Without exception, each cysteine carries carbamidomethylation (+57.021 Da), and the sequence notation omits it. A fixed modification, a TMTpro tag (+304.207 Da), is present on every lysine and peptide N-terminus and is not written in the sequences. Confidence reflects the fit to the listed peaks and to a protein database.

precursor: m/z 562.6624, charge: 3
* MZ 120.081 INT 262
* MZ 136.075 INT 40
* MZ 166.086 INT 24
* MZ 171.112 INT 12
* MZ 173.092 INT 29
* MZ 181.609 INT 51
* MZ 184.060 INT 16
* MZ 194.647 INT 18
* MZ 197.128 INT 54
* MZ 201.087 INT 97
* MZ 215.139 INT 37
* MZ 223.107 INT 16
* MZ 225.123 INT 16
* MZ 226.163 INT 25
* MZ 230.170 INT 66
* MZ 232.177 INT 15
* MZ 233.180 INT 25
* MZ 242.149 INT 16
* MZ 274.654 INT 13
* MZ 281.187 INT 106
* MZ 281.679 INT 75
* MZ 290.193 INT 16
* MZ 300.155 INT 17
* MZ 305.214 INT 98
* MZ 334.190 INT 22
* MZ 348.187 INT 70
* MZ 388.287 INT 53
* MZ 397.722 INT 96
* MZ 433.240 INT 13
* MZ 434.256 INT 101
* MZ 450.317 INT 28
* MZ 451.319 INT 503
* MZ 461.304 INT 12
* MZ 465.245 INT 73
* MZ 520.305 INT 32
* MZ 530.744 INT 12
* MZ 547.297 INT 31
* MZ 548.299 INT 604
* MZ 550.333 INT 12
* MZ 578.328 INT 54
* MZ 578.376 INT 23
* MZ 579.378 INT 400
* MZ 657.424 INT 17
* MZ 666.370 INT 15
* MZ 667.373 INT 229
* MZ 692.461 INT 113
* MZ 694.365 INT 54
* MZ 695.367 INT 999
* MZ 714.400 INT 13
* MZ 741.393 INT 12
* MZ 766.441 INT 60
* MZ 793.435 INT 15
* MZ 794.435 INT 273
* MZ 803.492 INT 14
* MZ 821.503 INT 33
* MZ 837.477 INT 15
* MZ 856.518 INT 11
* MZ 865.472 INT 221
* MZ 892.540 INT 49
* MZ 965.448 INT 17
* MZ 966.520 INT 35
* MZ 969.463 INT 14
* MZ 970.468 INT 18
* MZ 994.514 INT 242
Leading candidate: ENFVAEIQK
Confidence: 99%
Calculated mass: 1684.9645 Da
Share of listed intensity explained: 79%
Backbone bonds with an ion: 8 of 8
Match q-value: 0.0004
Protein match: Histidine--tRNA ligase, mitochondrial (HARS2, P49590)
Location: 493-501
Neutral mass: 1684.965 Da
Order not shown by the fragments: none
Assignments: 451.32: y1, 226.16: y1++, 579.38: y2, 290.19: y2++, 692.46: y3, 821.50: y4, 892.54: y5, 434.26: b1, 548.30: b2, 695.37: b3, 794.44: b4, 865.47: b5, 994.51: b6, 281.68: y2-NH3++, 803.49: y4-H2O, 520.31: a2, 667.37: a3, 766.44: a4, 837.48: a5, 966.52: a6, 171.11: internal VA, 173.09: internal AE-CO, 201.09: internal AE, 242.15: internal IQ, 300.16: internal VAE, 120.08: imm F, 305.21: cleaved tag

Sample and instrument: Organism: Homo sapiens. Sample details: material: Merkel cell carcinoma cells. Enzymatic digestion was performed using trypsin. The mass spectrometer used was Orbitrap Eclipse, with HCD as the fragmentation method.